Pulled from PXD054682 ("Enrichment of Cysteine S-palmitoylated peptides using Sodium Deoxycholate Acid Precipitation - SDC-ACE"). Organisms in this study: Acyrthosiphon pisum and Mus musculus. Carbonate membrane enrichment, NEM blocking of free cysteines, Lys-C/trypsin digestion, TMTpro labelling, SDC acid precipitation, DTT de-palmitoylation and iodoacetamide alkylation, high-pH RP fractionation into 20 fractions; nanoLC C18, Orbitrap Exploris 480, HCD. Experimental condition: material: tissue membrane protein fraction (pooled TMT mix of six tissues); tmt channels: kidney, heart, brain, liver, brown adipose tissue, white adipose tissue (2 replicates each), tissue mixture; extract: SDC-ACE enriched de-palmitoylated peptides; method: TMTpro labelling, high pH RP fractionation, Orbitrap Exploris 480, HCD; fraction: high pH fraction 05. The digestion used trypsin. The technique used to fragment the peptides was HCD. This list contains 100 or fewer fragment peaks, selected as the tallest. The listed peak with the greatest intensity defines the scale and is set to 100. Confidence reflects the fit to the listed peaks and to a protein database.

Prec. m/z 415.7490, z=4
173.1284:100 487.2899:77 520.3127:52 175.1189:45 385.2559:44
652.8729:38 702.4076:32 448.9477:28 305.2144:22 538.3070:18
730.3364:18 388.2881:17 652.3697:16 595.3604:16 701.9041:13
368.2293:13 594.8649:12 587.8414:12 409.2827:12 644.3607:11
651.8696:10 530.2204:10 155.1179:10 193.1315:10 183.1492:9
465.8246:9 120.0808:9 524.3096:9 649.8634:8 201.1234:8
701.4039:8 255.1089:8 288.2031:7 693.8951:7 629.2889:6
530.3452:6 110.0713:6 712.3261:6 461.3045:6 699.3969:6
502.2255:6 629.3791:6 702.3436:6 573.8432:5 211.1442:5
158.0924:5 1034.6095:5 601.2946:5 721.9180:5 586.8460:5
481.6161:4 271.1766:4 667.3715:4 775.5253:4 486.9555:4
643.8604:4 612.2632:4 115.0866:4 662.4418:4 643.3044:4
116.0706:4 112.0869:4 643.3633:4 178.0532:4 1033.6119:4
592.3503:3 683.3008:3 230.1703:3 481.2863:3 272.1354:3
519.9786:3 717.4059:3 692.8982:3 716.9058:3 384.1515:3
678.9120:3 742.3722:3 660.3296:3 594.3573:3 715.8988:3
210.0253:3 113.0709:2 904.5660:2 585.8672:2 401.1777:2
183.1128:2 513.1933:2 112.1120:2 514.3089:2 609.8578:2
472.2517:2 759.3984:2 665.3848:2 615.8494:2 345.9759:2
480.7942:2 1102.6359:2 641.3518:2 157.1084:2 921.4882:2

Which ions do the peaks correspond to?
175.1189: y1 +R | 288.2031: y2 +I | 385.2559: y3 +P | 193.1315: y3 2+ | 409.2827: y4 2+ +K[TMTpro] | 465.8246: y5 2+ +L | 530.3452: y6 2+ +E | 594.8649: y7 2+ +E | 448.9477: y8 3+ +R | 487.2899: y9 3+ +D | 520.3127: y10 3+ +V | 201.1234: b2 +TV | 472.2517: b4 +DR | 601.2946: b5 +E | 730.3364: b6 +E | 157.1084: y1-H2O | 158.0924: y1-NH3 | 271.1766: y2-NH3 | 368.2293: y3-NH3 | 585.8672: y7-H2O 2+ | 721.9180: y9-NH3 2+ | 183.1128: b2-H2O | 712.3261: b6-H2O | 173.1284: a2 | 702.3436: a6 | 183.1492: int(PI-CO) | 211.1442: int(PI) | 272.1354: int(DR) | 401.1777: int(DRE) | 530.2204: int(DREE) | 112.0869: immonium R-NH3 | 305.2144: intact tag

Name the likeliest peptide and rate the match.
TVDREELK[TMTpro]PIR
Estimated confidence: 99%

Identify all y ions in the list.
y1, y2, y3, y4, y5, y6, y7, y8, y9 and y10.

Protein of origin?
Carnitine O-palmitoyltransferase 1, liver isoform (Cpt1a, P97742, Mus musculus), residues 285 to 295.